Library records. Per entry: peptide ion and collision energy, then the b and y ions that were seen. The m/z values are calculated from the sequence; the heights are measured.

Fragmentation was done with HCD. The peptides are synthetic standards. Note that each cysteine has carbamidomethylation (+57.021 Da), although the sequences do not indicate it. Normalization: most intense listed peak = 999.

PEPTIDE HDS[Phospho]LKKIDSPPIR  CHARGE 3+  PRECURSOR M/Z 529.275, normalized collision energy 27
#1 picco 175.119: 220 = y1
#2 picco 241.658: 160 = y4^2
#3 picco 253.093: 290 = b2
#4 picco 385.256: 140 = y3
#5 picco 395.186: 490 = b6^2
#6 picco 420.091: 90 = b3
#7 picco 451.728: 529 = b7^2
#8 picco 463.277: 410 = y8^2
#9 picco 482.309: 519 = y4
#10 picco 509.242: 669 = b8^2
#11 picco 527.324: 110 = y9^2
#12 picco 552.758: 270 = b9^2
#13 picco 569.341: 999 = y5
#14 picco 583.866: 130 = y10^2
#15 picco 601.284: 80 = b10^2
#16 picco 649.811: 40 = b11^2
#17 picco 661.271: 220 = b5
#18 picco 667.366: 150 = y11^2
#19 picco 684.367: 919 = y6
#20 picco 706.353: 110 = b12^2
#21 picco 724.879: 120 = y12^2
#22 picco 789.365: 60 = b6
#23 picco 797.452: 599 = y7
#24 picco 925.547: 120 = y8

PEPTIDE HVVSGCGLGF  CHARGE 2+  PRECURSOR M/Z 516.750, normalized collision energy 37
#1 picco 166.086: 999 = y1
#2 picco 223.108: 619 = y2
#3 picco 237.135: 390 = b2
#4 picco 320.647: 10 = b6^2
#5 picco 336.203: 200 = b3
#6 picco 349.158: 10 = b7^2
#7 picco 423.235: 80 = b4
#8 picco 480.257: 90 = b5
#9 picco 640.287: 80 = b6
#10 picco 697.309: 669 = b7
#11 picco 810.393: 90 = b8
#12 picco 867.414: 50 = b9

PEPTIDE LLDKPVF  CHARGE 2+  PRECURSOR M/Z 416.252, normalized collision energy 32
#1 picco 166.086: 350 = y1
#2 picco 227.175: 110 = b2
#3 picco 265.155: 80 = y2
#4 picco 342.202: 30 = b3
#5 picco 362.207: 999 = y3
#6 picco 470.297: 20 = b4
#7 picco 490.302: 130 = y4
#8 picco 567.350: 30 = b5
#9 picco 605.329: 310 = y5
#10 picco 666.419: 40 = b6
#11 picco 718.413: 210 = y6

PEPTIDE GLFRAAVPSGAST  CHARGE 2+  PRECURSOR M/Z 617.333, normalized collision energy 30
#1 picco 120.066: 100 = y1
#2 picco 171.113: 20 = b2
#3 picco 207.098: 220 = y2
#4 picco 358.216: 10 = b7^2
#5 picco 406.742: 30 = b8^2
#6 picco 422.188: 20 = y5
#7 picco 450.259: 10 = b9^2
#8 picco 474.282: 20 = b4
#9 picco 478.769: 70 = b10^2
#10 picco 514.288: 100 = b11^2
#11 picco 519.241: 480 = y6
#12 picco 545.319: 20 = b5
#13 picco 557.804: 40 = b12^2
#14 picco 616.357: 150 = b6
#15 picco 715.425: 999 = b7
#16 picco 812.478: 10 = b8
#17 picco 899.510: 60 = b9
#18 picco 956.531: 150 = b10
#19 picco 1027.568: 310 = b11
#20 picco 1114.600: 20 = b12

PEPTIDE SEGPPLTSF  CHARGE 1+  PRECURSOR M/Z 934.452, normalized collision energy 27
#1 picco 274.103: 60 = b3
#2 picco 354.166: 20 = y3
#3 picco 371.156: 110 = b4
#4 picco 468.209: 100 = b5
#5 picco 564.303: 160 = y5
#6 picco 581.293: 480 = b6
#7 picco 661.356: 999 = y6
#8 picco 682.341: 519 = b7
#9 picco 718.377: 579 = y7
#10 picco 769.373: 200 = b8

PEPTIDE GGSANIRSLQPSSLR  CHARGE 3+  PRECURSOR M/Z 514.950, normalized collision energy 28
#1 picco 115.050: 20 = b2
#2 picco 175.119: 30 = y1
#3 picco 202.082: 60 = b3
#4 picco 273.119: 30 = b4
#5 picco 280.164: 250 = y5^2
#6 picco 375.235: 30 = y3
#7 picco 428.735: 30 = b9^2
#8 picco 462.267: 80 = y4
#9 picco 492.765: 30 = b10^2
#10 picco 522.301: 150 = y9^2
#11 picco 559.320: 999 = y5
#12 picco 578.844: 170 = y10^2
#13 picco 635.865: 529 = y11^2
#14 picco 656.347: 30 = b7
#15 picco 671.383: 240 = y12^2
#16 picco 687.378: 90 = y6
#17 picco 714.900: 130 = y13^2
#18 picco 743.379: 30 = b8
#19 picco 856.464: 80 = b9
#20 picco 887.495: 10 = y8
#21 picco 984.522: 70 = b10

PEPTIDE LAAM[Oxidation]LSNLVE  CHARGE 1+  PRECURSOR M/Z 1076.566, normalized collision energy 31
#1 picco 148.060: 40 = y1
#2 picco 185.128: 90 = b2
#3 picco 247.129: 70 = y2
#4 picco 256.166: 340 = b3
#5 picco 403.201: 999 = b4
#6 picco 516.285: 350 = b5
#7 picco 603.317: 210 = b6
#8 picco 717.360: 579 = b7
#9 picco 830.444: 909 = b8

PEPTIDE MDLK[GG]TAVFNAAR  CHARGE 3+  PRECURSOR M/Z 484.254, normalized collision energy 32
#1 picco 175.119: 160 = y1
#2 picco 246.156: 80 = y2
#3 picco 247.075: 210 = b2
#4 picco 289.656: 50 = y5^2
#5 picco 317.193: 250 = y3
#6 picco 431.236: 639 = y4
#7 picco 546.301: 70 = y9^2
#8 picco 578.305: 999 = y5
#9 picco 602.297: 40 = b4
#10 picco 660.357: 40 = y11^2
#11 picco 677.373: 330 = y6
#12 picco 748.410: 210 = y7
#13 picco 774.381: 150 = b6
#14 picco 849.458: 280 = y8
#15 picco 873.450: 70 = b7

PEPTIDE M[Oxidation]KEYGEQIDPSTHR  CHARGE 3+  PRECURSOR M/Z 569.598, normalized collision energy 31
#1 picco 175.119: 50 = y1
#2 picco 276.138: 40 = b2
#3 picco 299.159: 370 = y5^2
#4 picco 312.178: 20 = y2
#5 picco 356.672: 90 = y6^2
#6 picco 377.657: 60 = b6^2
#7 picco 405.180: 40 = b3
#8 picco 413.226: 60 = y3
#9 picco 441.687: 110 = b7^2
#10 picco 498.229: 10 = b8^2
#11 picco 500.258: 100 = y4
#12 picco 555.742: 30 = b9^2
#13 picco 568.244: 50 = b4
#14 picco 570.276: 110 = y10^2
#15 picco 597.310: 999 = y5
#16 picco 625.265: 40 = b5
#17 picco 651.807: 20 = y11^2
#18 picco 712.337: 290 = y6
#19 picco 716.329: 20 = y12^2
#20 picco 754.308: 130 = b6
#21 picco 825.421: 90 = y7
#22 picco 882.366: 200 = b7
#23 picco 953.480: 10 = y8
#24 picco 995.450: 20 = b8
#25 picco 1110.477: 50 = b9

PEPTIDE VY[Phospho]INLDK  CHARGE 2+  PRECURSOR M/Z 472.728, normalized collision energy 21
#1 picco 147.113: 260 = y1
#2 picco 262.140: 190 = y2
#3 picco 343.105: 929 = b2
#4 picco 375.224: 100 = y3
#5 picco 456.189: 240 = b3
#6 picco 489.267: 270 = y4
#7 picco 570.232: 170 = b4
#8 picco 602.351: 999 = y5
#9 picco 683.316: 120 = b5
#10 picco 798.343: 170 = b6
#11 picco 845.380: 659 = y6

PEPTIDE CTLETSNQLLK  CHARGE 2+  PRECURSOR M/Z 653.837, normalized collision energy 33
#1 picco 147.113: 410 = y1
#2 picco 260.197: 260 = y2
#3 picco 262.086: 999 = b2
#4 picco 373.281: 170 = y3
#5 picco 375.170: 360 = b3
#6 picco 501.340: 120 = y4
#7 picco 504.212: 90 = b4
#8 picco 615.382: 160 = y5
#9 picco 702.414: 430 = y6
#10 picco 803.462: 979 = y7
#11 picco 932.505: 909 = y8
#12 picco 1045.589: 919 = y9
#13 picco 1146.636: 110 = y10

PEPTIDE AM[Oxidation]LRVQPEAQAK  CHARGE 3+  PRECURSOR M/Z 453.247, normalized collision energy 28
#1 picco 147.113: 110 = y1
#2 picco 218.150: 110 = y2
#3 picco 219.080: 180 = b2
#4 picco 244.636: 70 = b4^2
#5 picco 294.170: 30 = b5^2
#6 picco 322.174: 340 = y6^2
#7 picco 332.164: 10 = b3
#8 picco 346.208: 50 = y3
#9 picco 358.200: 140 = b6^2
#10 picco 406.726: 10 = b7^2
#11 picco 417.246: 290 = y4
#12 picco 471.247: 30 = b8^2
#13 picco 488.265: 100 = b4
#14 picco 506.766: 10 = b9^2
#15 picco 513.788: 140 = y9^2
#16 picco 546.288: 140 = y5
#17 picco 570.330: 999 = y10^2
#18 picco 587.333: 210 = b5
#19 picco 643.341: 869 = y6
#20 picco 643.848: 290 = y11^2
#21 picco 715.392: 200 = b6
#22 picco 870.468: 20 = y8
#23 picco 941.487: 10 = b8